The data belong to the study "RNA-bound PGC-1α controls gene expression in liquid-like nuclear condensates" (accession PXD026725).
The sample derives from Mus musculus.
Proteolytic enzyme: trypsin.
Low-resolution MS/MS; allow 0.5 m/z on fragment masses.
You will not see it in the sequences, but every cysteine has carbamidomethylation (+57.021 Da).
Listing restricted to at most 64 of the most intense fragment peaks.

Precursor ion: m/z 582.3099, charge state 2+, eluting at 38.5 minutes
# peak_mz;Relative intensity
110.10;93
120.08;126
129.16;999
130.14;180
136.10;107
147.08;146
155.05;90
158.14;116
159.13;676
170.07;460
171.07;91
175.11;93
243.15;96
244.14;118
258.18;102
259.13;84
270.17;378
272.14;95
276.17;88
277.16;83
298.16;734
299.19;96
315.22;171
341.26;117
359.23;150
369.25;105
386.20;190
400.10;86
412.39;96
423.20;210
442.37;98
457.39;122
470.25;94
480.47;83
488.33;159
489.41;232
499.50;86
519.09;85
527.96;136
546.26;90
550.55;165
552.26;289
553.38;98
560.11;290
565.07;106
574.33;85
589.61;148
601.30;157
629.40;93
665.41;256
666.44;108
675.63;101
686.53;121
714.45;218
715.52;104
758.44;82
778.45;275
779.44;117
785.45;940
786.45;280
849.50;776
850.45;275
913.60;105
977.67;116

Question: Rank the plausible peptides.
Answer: WKALIEM(ox)EK
Confidence: firm

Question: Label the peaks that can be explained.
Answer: 147.08 is y1, 276.17 is y2, 423.20 is y3, 552.26 is y4, 665.41 is y5, 778.45 is y6, 849.50 is y7, 977.67 is y8, 489.41 is y8++, 315.22 is b2, 386.20 is b3, 129.16 is y1-H2O, 258.18 is y2-H2O, 298.16 is b2-NH3, 369.25 is b3-NH3, 553.38 is y4 M+1, 666.44 is y5 M+1, 779.44 is y6 M+1, 850.45 is y7 M+1

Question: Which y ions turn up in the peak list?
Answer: y1, y2, y3, y4, y5, y6, y7 and y8.

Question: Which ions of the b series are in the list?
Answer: b2 and b3.